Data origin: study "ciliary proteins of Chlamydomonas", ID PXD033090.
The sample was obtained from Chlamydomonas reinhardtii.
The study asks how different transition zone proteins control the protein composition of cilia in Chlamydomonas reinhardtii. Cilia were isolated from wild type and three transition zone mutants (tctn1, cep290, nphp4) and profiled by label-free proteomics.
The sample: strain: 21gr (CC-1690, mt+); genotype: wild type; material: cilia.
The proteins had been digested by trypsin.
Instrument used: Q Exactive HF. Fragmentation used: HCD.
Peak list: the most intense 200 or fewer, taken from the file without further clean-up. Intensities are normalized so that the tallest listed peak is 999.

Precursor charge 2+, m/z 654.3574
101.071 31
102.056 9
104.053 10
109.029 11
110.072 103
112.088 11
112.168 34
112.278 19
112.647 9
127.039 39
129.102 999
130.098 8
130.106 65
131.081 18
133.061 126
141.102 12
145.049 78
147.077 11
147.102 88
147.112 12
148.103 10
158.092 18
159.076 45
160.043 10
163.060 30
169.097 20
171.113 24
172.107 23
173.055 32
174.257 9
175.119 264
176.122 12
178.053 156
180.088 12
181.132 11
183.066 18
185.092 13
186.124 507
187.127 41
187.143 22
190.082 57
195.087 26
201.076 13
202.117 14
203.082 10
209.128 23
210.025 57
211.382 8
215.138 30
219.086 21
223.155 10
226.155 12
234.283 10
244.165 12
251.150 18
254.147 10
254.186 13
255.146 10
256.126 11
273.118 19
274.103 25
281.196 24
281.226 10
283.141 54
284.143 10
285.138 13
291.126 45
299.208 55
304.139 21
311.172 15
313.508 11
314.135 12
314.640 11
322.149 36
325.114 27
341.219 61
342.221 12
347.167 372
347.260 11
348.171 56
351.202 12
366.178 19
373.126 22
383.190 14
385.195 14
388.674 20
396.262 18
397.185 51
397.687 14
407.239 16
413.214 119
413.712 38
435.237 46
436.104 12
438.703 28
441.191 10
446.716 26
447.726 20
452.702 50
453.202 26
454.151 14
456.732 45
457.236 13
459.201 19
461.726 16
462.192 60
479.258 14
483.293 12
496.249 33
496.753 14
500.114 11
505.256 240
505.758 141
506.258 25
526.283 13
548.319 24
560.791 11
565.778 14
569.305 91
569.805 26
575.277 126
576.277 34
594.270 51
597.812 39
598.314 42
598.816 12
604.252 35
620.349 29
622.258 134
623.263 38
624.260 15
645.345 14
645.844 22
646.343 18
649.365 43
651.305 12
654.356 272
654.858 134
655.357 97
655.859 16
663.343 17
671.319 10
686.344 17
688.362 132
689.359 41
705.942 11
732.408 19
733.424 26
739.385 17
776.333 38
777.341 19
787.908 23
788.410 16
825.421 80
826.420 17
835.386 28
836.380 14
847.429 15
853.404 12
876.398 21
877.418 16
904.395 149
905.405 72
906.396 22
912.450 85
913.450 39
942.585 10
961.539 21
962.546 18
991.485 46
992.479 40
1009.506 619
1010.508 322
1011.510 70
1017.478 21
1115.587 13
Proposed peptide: LGKPSHLLDGDR
Reliability: 99%
Modifications: none; Elemental formula: C56H94N18O18; Error: +0.7 ppm; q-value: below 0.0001; Source protein: RIB72 protein (CHLRE_02g091700v5, Q8LKK4); Species: Chlamydomonas reinhardtii
Ion assignments: imm(H) = 110.072, imm(R-NH3) = 112.088, y1-NH3 = 158.092, b2 = 171.113, internal-DG = 173.055, y1 = 175.119, y1 isotope = 176.122, internal-PS = 185.092, internal-GK = 186.124, internal-GK isotope = 187.127, internal-HL-CO = 223.155, internal-KP = 226.155, internal-HL = 251.150, y2-NH3 = 273.118, b3-H2O = 281.196, b3 = 299.208, internal-PSH-H2O = 304.139, internal-PSH = 322.149, y3 = 347.167, y3 isotope = 348.171, b4 = 396.262, y7(2+) = 413.214, y7(2+) isotope = 413.712, internal-PSHL = 435.237, y8-H2O(2+) = 447.726, y8(2+) = 456.732, y8(2+) isotope = 457.236, y4 = 462.192, internal-HLLD = 479.258, b5 = 483.293, y9-H2O(2+) = 496.249, y9-H2O(2+) isotope = 496.753, y9(2+) = 505.256, y9(2+) isotope = 505.758, y9(2+) 2nd isotope = 506.258, internal-PSHLL = 548.319, y10-NH3(2+) = 560.791, y10(2+) = 569.305, y10(2+) isotope = 569.805, y5 = 575.277, y5 isotope = 576.277, y11(2+) = 597.812, y11(2+) isotope = 598.314, y11(2+) 2nd isotope = 598.816, b6 = 620.349, prec-H2O(2+) = 645.345, prec-NH3(2+) = 645.844, prec-NH3(2+) isotope = 646.343, prec(2+) = 654.356, prec(2+) isotope = 654.858, prec(2+) 2nd isotope = 655.357, prec(2+) 3rd isotope = 655.859, internal-PSHLLD = 663.343, y6 = 688.362, y6 isotope = 689.359, b7 = 733.424, y7 = 825.421, y7 isotope = 826.420, y8 = 912.450, y8 isotope = 913.450, b9 = 961.539, b9 isotope = 962.546, y9-H2O = 991.485, y9 = 1009.506, y9 isotope = 1010.508, y9 2nd isotope = 1011.510, b11-H2O = 1115.587